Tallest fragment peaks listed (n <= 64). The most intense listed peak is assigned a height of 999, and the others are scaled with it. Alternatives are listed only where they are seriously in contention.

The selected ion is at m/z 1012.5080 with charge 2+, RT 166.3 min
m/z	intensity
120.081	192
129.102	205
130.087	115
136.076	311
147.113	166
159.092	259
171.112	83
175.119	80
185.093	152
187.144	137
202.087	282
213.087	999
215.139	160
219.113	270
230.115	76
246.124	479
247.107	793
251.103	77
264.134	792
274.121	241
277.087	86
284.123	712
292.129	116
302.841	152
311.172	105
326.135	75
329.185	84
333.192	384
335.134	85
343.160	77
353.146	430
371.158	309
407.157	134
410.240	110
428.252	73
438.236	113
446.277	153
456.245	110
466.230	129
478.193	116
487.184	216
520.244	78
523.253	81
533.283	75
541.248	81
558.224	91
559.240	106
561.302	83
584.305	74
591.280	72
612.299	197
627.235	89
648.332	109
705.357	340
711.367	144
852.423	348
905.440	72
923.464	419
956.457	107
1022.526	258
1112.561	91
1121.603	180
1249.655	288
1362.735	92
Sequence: QYPDASLGAVVAFGSDLWK (prob. 99%)
Formula: C94H138N22O28
Error: -1.8 ppm
Bonds covered: 13 of 18
Protein: Peroxidase (PMI1836, B4EZS4)
Position in protein: 47-65
Organism: Proteus mirabilis
Order not shown by the fragments: Q1-Y2, P3-S6, G8-A9
Assignments: y1 147.11; y2 333.19; y3 446.28; y4 561.30; y5 648.33; y6 705.36; y7 852.42; y8 923.46; y9 1022.53; y10 1121.60; y12 1249.66; y13 1362.74; b2 292.13; y1-H2O 129.10; y1-NH3 130.09; b2-H2O 274.12; b4-NH3 487.18; b5-NH3 558.22; a2 264.13; int(PDA) 284.12; int(PDAS) 371.16; int(FGSD) 407.16; immonium F 120.08; immonium Y 136.08; immonium W 159.09

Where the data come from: Species listed for the study: Candida albicans and Proteus mirabilis HI4320. Recorded for this sample: strain: HI4320; medium: KBM cell culture medium; treatment: none (unconditioned medium); time: 5 h. The peptides result from digestion with trypsin. For these measurements the instrument was Q Exactive HF.